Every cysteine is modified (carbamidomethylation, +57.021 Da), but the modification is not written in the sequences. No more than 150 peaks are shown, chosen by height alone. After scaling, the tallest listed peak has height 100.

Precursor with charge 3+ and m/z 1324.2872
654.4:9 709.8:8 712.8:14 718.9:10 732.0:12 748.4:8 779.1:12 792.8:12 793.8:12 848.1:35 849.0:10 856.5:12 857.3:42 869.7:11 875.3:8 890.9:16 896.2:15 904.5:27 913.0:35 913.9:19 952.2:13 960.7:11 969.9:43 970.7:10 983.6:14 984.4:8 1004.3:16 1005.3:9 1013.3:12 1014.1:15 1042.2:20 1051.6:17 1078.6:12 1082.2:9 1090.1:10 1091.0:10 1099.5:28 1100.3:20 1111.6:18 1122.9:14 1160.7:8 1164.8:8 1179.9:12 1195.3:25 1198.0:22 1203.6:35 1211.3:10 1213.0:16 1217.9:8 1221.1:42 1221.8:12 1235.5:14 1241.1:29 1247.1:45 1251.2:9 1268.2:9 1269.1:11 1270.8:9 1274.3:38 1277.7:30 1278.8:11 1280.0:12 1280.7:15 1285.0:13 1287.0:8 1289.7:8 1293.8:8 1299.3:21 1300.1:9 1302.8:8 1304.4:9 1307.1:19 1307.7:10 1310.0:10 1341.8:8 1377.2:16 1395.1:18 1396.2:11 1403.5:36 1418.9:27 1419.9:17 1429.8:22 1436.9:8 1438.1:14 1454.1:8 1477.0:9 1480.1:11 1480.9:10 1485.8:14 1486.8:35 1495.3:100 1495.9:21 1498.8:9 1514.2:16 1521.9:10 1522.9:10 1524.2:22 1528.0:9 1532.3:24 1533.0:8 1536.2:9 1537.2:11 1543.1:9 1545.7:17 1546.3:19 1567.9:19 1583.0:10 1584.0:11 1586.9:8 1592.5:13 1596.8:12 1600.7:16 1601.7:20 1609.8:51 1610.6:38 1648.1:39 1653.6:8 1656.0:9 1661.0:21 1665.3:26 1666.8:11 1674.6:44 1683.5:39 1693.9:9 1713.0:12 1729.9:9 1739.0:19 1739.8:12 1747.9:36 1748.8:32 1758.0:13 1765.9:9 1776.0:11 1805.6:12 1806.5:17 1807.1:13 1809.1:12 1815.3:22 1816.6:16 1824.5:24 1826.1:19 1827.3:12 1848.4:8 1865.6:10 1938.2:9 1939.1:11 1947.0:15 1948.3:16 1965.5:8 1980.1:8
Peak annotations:
* 654.4 = b11++
* 718.9 = b12++
* 856.5 = b14++
* 913.0 = b15++
* 969.9 = b16++
* 983.6 = y8+
* 984.4 = y8+ iso1
* 1013.3 = b17++
* 1203.6 = b31+++
* 1268.2 = y22++ or b22-H2O++
* 1289.7 = b11-H2O+
* 1307.7 = b11+
* 1586.9 = y27-H2O++
* 1609.8 = b28++
* 1815.3 = y31++
* 1947.0 = y17+
Candidate: EIVTSNHFNHQEFQIISGDQDIK[Label:13C(6)15N(2)]DALTQFENETD 70%
Measured neutral mass: 3969.840 Da

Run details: The material is from Staphylococcus aureus subsp. aureus str. Newman. The digesting enzyme was trypsin. Frag. method: CID. MS2 resolution: low (0.5 m/z tolerance).